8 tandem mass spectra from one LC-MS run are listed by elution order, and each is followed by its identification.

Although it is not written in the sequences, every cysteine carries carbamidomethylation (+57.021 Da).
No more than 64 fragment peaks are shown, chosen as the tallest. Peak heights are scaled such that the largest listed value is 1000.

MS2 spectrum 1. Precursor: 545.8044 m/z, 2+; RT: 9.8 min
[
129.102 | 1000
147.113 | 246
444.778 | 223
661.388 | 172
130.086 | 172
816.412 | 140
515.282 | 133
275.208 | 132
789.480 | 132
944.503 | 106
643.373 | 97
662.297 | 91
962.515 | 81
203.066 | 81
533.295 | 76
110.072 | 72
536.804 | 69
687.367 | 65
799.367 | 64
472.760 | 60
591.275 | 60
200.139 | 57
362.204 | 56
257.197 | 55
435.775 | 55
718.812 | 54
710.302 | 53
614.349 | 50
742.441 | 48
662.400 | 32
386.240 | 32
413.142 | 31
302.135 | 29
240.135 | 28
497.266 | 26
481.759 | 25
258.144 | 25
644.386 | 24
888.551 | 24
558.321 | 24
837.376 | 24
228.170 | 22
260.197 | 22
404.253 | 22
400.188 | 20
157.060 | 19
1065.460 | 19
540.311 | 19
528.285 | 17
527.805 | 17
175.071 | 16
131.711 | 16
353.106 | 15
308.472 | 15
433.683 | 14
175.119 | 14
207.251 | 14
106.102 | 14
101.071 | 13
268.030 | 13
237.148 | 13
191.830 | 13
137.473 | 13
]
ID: SDVKKEEKK, probability 90%
Fragment annotation:
* 147.113 = y1 +K
* 275.208 = y2 +K
* 404.253 = y3 +E
* 533.295 = y4 +E
* 661.388 = y5 +K
* 789.480 = y6 +K
* 888.551 = y7 +V
* 444.778 = y7++
* 203.066 = b2 +SD
* 302.135 = b3 +V
* 558.321 = b5 +KK
* 687.367 = b6 +E
* 816.412 = b7 +E
* 944.503 = b8 +K
* 472.760 = b8++
* 129.102 = y1-H2O
* 130.086 = y1-NH3
* 257.197 = y2-H2O
* 386.240 = y3-H2O
* 515.282 = y4-H2O
* 258.144 = y4-H2O++
* 643.373 = y5-H2O
* 435.775 = y7-H2O++
* 540.311 = b5-H2O
* 175.071 = a2
* 536.804 = precursor-H2O++
* 228.170 = internal VK

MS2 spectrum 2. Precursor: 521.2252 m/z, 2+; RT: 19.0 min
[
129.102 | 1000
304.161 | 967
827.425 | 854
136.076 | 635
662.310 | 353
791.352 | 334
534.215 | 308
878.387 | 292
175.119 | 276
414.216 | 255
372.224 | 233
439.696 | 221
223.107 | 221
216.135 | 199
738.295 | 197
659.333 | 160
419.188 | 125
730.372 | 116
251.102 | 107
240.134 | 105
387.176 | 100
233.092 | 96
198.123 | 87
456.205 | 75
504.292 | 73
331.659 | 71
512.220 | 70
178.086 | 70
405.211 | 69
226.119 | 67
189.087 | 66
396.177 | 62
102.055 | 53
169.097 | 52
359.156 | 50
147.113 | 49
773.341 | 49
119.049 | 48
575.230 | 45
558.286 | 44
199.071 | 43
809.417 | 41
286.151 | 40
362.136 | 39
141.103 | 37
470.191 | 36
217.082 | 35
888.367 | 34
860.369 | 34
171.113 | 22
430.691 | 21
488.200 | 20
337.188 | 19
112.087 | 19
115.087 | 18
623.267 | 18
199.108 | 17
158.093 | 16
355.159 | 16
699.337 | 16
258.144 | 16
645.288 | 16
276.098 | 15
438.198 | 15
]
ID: YSEKDDER, probability 99%
Fragment annotation:
* 175.119 = y1 +R
* 304.161 = y2 +E
* 419.188 = y3 +D
* 534.215 = y4 +D
* 662.310 = y5 +K
* 331.659 = y5++
* 791.352 = y6 +E
* 396.177 = y6++
* 878.387 = y7 +S
* 439.696 = y7++
* 251.102 = b2 +YS
* 623.267 = b5 +EKD
* 738.295 = b6 +D
* 158.093 = y1-NH3
* 286.151 = y2-H2O
* 645.288 = y5-NH3
* 773.341 = y6-H2O
* 387.176 = y6-H2O++
* 860.369 = y7-H2O
* 430.691 = y7-H2O++
* 233.092 = b2-H2O
* 362.136 = b3-H2O
* 223.107 = a2
* 512.220 = precursor-H2O++
* 189.087 = internal SE-CO
* 199.071 = internal SE-H2O
* 217.082 = internal SE
* 240.134 = internal EK-H2O
* 258.144 = internal EK
* 359.156 = internal KDD
* 488.200 = internal EKDD
* 102.055 = immonium E
* 112.087 = immonium R-NH3
* 136.076 = immonium Y

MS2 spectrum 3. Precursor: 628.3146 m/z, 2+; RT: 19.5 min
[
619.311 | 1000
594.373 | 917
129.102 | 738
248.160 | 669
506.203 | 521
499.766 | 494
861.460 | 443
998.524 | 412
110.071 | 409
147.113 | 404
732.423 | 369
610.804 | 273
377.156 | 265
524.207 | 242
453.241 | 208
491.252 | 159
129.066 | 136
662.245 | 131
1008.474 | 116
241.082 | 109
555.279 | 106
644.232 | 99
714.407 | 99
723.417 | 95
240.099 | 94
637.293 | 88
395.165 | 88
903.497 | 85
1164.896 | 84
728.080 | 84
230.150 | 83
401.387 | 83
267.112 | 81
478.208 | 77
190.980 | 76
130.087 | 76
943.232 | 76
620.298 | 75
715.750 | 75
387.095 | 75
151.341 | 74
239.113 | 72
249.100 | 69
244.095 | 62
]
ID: EQHEIKNETK, probability 99%
Fragment annotation:
* 147.113 = y1 +K
* 248.160 = y2 +T
* 732.423 = y6
* 861.460 = y7 +E
* 998.524 = y8 +H
* 499.766 = y8++
* 395.165 = b3 +EQH
* 524.207 = b4 +E
* 637.293 = b5 +I
* 1008.474 = b8 +KNE
* 129.102 = y1-H2O
* 130.087 = y1-NH3
* 230.150 = y2-H2O
* 714.407 = y6-H2O
* 555.279 = y9-NH3++
* 240.099 = b2-H2O
* 241.082 = b2-NH3
* 377.156 = b3-H2O
* 506.203 = b4-H2O
* 619.311 = precursor-H2O++
* 110.071 = immonium H

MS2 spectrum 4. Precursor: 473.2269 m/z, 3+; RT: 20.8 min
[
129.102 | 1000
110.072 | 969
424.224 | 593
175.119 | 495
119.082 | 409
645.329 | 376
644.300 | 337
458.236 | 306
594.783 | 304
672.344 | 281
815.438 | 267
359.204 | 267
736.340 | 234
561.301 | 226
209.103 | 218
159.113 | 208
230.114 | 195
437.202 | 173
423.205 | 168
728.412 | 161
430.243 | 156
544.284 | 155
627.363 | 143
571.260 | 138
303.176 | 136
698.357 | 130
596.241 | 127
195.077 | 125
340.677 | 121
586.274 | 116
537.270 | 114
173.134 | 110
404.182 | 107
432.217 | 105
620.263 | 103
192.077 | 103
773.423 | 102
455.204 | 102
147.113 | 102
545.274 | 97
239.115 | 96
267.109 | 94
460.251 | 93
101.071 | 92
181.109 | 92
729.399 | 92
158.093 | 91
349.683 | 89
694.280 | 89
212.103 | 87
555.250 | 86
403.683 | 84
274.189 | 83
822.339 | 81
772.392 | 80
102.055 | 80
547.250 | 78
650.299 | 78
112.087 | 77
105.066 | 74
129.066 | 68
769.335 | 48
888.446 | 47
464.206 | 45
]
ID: TQN[Deamidated]GQDKTNAPSR, probability 98%
Fragment annotation:
* 175.119 = y1 +R
* 359.204 = y3 +PS
* 430.243 = y4 +A
* 544.284 = y5 +N
* 645.329 = y6 +T
* 773.423 = y7 +K
* 888.446 = y8 +D
* 537.270 = y10++ +GQ
* 594.783 = y11++ +N[Deamidated]
* 230.114 = b2 +TQ
* 158.093 = y1-NH3
* 586.274 = y11-NH3++
* 650.299 = y12-NH3++
* 212.103 = b2-H2O
* 101.071 = immonium Q
* 112.087 = immonium R-NH3

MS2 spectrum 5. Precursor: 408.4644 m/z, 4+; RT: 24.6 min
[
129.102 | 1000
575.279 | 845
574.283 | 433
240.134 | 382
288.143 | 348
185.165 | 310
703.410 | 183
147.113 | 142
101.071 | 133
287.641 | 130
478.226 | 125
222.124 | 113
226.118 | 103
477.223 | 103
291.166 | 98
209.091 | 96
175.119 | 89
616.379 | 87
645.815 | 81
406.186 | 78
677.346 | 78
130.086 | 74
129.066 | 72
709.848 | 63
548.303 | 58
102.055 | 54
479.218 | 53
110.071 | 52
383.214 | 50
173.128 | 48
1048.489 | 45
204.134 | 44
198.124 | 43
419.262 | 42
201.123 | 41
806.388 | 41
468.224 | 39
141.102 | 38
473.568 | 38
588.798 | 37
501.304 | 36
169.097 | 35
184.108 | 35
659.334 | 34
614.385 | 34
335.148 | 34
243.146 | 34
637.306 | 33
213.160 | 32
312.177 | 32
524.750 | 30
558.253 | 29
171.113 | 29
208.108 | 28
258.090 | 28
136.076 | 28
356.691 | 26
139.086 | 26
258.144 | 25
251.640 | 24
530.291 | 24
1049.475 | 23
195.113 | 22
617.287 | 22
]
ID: VIGANKNQEEEKSGK, probability 99%
Fragment annotation:
* 147.113 = y1 +K
* 204.134 = y2 +G
* 291.166 = y3 +S
* 419.262 = y4 +K
* 548.303 = y5 +E
* 677.346 = y6 +E
* 806.388 = y7 +E
* 1048.489 = y9 +NQ
* 524.750 = y9++
* 588.798 = y10++ +K
* 645.815 = y11++ +N
* 709.848 = y13++ +GA
* 473.568 = y13+++
* 213.160 = b2 +VI
* 129.102 = y1-H2O
* 130.086 = y1-NH3
* 530.291 = y5-H2O
* 659.334 = y6-H2O
* 637.306 = y11-NH3++
* 185.165 = a2
* 101.071 = immonium Q
* 102.055 = immonium E

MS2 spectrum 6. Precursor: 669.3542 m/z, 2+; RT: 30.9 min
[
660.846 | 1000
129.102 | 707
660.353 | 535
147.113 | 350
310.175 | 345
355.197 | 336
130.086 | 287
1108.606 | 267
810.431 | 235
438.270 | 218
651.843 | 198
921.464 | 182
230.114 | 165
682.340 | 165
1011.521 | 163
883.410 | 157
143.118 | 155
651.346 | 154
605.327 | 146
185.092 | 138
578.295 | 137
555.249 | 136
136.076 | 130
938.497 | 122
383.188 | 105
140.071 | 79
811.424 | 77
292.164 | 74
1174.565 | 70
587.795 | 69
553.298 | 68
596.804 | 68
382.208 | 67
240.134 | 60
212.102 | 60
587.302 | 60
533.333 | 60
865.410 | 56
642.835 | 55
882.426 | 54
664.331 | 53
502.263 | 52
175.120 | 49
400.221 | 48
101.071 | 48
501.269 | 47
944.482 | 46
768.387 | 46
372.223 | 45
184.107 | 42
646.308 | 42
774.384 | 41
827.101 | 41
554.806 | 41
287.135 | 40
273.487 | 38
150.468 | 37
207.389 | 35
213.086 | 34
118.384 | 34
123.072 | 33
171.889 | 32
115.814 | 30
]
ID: QTGIQKEDKYK, probability 99%
Fragment annotation:
* 147.113 = y1 +K
* 310.175 = y2 +Y
* 438.270 = y3 +K
* 553.298 = y4 +D
* 682.340 = y5 +E
* 810.431 = y6 +K
* 938.497 = y7 +Q
* 1108.606 = y9 +GI
* 554.806 = y9++
* 605.327 = y10++ +T
* 230.114 = b2 +QT
* 287.135 = b3 +G
* 400.221 = b4 +I
* 129.102 = y1-H2O
* 130.086 = y1-NH3
* 292.164 = y2-H2O
* 664.331 = y5-H2O
* 921.464 = y7-NH3
* 212.102 = b2-H2O
* 213.086 = b2-NH3
* 382.208 = b4-H2O
* 383.188 = b4-NH3
* 768.387 = b7-NH3
* 882.426 = b8-H2O
* 883.410 = b8-NH3
* 1011.521 = b9-NH3
* 1174.565 = b10-NH3
* 587.302 = b10-H2O++
* 587.795 = b10-NH3++
* 101.071 = a1
* 372.223 = a4
* 660.353 = precursor-H2O++
* 660.846 = precursor-NH3++
* 501.269 = internal KEDK
* 136.076 = immonium Y

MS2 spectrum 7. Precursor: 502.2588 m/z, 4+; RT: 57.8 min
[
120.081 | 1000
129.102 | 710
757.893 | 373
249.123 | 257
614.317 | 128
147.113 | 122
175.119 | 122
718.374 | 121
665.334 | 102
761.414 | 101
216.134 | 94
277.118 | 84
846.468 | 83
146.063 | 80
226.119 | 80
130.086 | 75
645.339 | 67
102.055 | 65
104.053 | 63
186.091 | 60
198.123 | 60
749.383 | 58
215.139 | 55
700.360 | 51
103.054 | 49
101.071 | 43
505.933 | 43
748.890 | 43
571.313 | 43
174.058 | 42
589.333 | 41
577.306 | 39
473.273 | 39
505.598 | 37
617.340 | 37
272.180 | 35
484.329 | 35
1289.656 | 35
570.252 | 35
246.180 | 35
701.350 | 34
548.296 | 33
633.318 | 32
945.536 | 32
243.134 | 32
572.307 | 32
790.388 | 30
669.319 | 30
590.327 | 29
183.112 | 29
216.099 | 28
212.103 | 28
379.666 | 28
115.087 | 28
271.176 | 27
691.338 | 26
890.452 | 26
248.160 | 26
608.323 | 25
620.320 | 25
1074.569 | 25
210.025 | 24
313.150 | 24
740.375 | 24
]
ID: FESKPQSQEVKENQTVK, probability 99%
Fragment annotation:
* 147.113 = y1 +K
* 246.180 = y2 +V
* 589.333 = y5 +NQT
* 718.374 = y6 +E
* 846.468 = y7 +K
* 945.536 = y8 +V
* 473.273 = y8++
* 1074.569 = y9 +E
* 1289.656 = y11 +SQ
* 645.339 = y11++
* 757.893 = y13++ +PQ
* 505.598 = y13+++
* 548.296 = y14+++ +K
* 577.306 = y15+++ +S
* 620.320 = y16+++ +E
* 277.118 = b2 +FE
* 129.102 = y1-H2O
* 130.086 = y1-NH3
* 571.313 = y5-H2O
* 572.307 = y5-NH3
* 700.360 = y6-H2O
* 701.350 = y6-NH3
* 748.890 = y13-H2O++
* 749.383 = y13-NH3++
* 249.123 = a2
* 198.123 = internal PQ-CO
* 216.099 = internal QS
* 216.134 = internal SK
* 226.119 = internal PQ
* 313.150 = internal PQS
* 570.252 = internal PQSQE
* 669.319 = internal PQSQEV
* 101.071 = immonium Q
* 102.055 = immonium E
* 120.081 = immonium F
* 505.933 = y13+++ iso1

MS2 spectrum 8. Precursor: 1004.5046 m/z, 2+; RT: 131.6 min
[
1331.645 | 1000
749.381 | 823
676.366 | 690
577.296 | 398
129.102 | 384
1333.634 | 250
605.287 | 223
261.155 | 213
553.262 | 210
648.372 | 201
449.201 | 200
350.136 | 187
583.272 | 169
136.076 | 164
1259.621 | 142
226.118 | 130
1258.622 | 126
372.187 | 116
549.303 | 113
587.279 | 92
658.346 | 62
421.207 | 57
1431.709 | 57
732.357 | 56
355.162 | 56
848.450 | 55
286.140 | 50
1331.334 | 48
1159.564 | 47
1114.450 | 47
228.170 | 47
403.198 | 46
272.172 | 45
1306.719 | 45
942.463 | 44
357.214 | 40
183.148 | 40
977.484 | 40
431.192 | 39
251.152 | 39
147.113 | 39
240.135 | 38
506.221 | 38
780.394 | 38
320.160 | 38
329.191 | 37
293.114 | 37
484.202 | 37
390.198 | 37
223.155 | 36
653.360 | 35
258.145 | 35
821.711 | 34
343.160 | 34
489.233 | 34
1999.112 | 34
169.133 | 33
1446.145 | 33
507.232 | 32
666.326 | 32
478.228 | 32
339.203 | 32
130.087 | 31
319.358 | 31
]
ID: VKEGYVPQEEVPVYENK with an M+1 precursor, probability 90%
Fragment annotation:
* 147.113 = y1 +K
* 261.155 = y2 +N
* 390.198 = y3 +E
* 553.262 = y4 +Y
* 749.381 = y6 +PV
* 848.450 = y7 +V
* 977.484 = y8 +E
* 1331.645 = y11 +PQE
* 666.326 = y11++
* 228.170 = b2 +VK
* 357.214 = b3 +E
* 577.296 = b5 +GY
* 676.366 = b6 +V
* 1159.564 = b10
* 1258.622 = b11 +V
* 129.102 = y1-H2O
* 130.087 = y1-NH3
* 372.187 = y3-H2O
* 732.357 = y6-NH3
* 339.203 = b3-H2O
* 549.303 = a5
* 648.372 = a6
* 226.118 = internal PQ
* 240.135 = internal KE-H2O
* 258.145 = internal KE
* 293.114 = internal YE
* 320.160 = internal GYV
* 350.136 = internal EGY
* 355.162 = internal PQE
* 449.201 = internal EGYV
* 478.228 = internal KEGY
* 484.202 = internal PQEE
* 489.233 = internal PVYE
* 506.221 = internal VYEN
* 583.272 = internal PQEEV
* 136.076 = immonium Y
* 1259.621 = b11 iso1

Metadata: In terms of species, the sample is from Homo sapiens. Conditions of this sample: material: cell line; strain: PEO4. Peptides were produced with trypsin as the protease. The spectra were recorded with HCD fragmentation.